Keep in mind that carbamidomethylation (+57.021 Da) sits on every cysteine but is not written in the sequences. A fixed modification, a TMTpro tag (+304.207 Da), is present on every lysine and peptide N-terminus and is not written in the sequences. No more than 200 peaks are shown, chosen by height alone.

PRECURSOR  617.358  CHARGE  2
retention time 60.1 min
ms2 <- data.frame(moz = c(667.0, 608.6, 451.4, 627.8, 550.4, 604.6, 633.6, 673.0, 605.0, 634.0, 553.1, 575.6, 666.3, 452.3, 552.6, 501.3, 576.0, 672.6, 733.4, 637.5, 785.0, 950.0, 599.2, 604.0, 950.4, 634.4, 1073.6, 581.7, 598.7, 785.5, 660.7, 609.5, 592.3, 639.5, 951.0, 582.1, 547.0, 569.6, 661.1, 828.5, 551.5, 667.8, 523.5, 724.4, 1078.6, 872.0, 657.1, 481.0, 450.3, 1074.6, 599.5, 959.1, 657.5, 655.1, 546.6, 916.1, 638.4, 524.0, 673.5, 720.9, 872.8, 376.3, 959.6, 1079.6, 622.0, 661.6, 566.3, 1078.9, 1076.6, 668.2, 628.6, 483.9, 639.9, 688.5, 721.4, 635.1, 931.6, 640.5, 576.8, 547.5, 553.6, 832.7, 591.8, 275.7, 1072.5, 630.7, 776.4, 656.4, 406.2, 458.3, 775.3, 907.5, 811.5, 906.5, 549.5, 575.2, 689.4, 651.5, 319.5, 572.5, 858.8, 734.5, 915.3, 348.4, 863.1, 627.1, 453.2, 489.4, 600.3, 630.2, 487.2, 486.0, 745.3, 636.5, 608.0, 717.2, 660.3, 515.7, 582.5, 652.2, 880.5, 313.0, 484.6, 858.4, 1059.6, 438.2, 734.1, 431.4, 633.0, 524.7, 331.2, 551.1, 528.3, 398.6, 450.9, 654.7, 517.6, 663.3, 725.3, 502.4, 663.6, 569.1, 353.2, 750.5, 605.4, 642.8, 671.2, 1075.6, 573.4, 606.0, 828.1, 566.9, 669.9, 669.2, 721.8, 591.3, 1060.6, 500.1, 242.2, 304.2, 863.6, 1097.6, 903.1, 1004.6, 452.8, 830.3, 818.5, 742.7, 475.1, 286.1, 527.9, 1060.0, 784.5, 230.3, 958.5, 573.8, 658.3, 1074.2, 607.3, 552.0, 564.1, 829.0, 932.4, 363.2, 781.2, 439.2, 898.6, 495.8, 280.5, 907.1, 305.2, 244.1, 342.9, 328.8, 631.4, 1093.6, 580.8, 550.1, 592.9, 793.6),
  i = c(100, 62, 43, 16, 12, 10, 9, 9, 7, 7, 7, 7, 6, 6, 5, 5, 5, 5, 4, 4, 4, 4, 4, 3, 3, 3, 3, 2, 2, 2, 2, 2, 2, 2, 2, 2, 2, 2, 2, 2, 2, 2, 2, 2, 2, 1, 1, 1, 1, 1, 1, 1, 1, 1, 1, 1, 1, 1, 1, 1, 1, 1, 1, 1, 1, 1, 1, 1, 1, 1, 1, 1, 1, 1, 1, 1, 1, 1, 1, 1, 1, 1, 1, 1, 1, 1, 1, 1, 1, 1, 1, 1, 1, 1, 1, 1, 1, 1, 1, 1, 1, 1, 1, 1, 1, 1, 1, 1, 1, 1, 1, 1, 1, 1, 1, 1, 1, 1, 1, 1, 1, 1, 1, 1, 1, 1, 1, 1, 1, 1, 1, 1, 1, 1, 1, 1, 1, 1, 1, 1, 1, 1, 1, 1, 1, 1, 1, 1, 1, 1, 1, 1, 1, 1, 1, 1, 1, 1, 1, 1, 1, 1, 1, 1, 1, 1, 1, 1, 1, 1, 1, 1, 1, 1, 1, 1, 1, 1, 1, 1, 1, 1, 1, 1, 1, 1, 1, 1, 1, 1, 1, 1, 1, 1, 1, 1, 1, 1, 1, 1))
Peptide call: ALEDVVQR
Posterior probability: 0.60
Observed mass: 1232.701 Da
Marked peaks: 501.3 y4, 502.4 y4 13C, 608.6 precursor-H2O 2+, 733.4 b4

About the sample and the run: Sample species: Homo sapiens. The sample: material: cultured cells; extract: OOPS interface (RNA-bound proteins); mixed conditions: mesothelioma patient-derived cell lines 7T, 8T, 13T and healthy primary control cells. The digesting enzyme was trypsin. MS/MS on Orbitrap Fusion Lumos, fragmentation by CID. Expect fragment mass errors of up to 0.5 m/z.